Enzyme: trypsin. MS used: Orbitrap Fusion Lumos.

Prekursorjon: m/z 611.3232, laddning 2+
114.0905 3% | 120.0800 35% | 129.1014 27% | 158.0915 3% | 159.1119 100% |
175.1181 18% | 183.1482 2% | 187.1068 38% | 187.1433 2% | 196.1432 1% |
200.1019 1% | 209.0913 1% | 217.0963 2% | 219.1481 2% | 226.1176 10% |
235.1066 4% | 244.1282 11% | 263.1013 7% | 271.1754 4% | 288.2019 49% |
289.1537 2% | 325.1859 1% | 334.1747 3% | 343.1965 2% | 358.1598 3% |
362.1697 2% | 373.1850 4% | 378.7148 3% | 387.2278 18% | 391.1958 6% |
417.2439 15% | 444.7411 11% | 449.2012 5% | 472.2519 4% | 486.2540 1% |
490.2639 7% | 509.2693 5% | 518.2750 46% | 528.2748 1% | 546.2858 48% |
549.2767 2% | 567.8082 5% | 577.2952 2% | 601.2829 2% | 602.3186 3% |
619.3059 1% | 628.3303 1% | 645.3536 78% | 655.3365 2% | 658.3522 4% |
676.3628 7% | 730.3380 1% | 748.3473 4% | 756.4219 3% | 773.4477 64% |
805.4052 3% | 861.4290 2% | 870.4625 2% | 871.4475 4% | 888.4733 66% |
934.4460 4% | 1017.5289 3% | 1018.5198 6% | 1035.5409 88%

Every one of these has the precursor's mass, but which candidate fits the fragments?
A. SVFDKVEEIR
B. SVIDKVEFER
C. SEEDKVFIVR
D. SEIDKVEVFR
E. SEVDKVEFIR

A, that is, SVFDKVEEIR.

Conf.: high, 99%
Fragment ions:
m/z 120.0800: imm(F)
m/z 158.0915: y1-NH3
m/z 159.1119: a2
m/z 175.1181: y1
m/z 187.1068: b2
m/z 235.1066: int(FD-CO)
m/z 244.1282: int(DK)
m/z 263.1013: int(FD)
m/z 271.1754: y2-NH3
m/z 288.2019: y2
m/z 289.1537: b5++
m/z 334.1747: b3
m/z 343.1965: int(DKV)
m/z 358.1598: int(VEE)
m/z 362.1697: int(VFD)
m/z 378.7148: y6-NH3++
m/z 387.2278: y6++
m/z 391.1958: int(FDK)
m/z 417.2439: y3
m/z 444.7411: y7++
m/z 449.2012: b4
m/z 486.2540: int(KVEE)
m/z 490.2639: int(VFDK)
m/z 509.2693: y8-H2O++
m/z 518.2750: y8++
m/z 528.2748: y4-H2O
m/z 546.2858: y4
m/z 567.8082: y9++
m/z 577.2952: b5
m/z 602.3186: precursor-H2O++
m/z 628.3303: y5-NH3
m/z 645.3536: y5
m/z 658.3522: b6-H2O
m/z 676.3628: b6
m/z 756.4219: y6-NH3
m/z 773.4477: y6
m/z 805.4052: b7
m/z 870.4625: y7-H2O
m/z 871.4475: y7-NH3
m/z 888.4733: y7
m/z 934.4460: b8
m/z 1017.5289: y8-H2O
m/z 1018.5198: y8-NH3
m/z 1035.5409: y8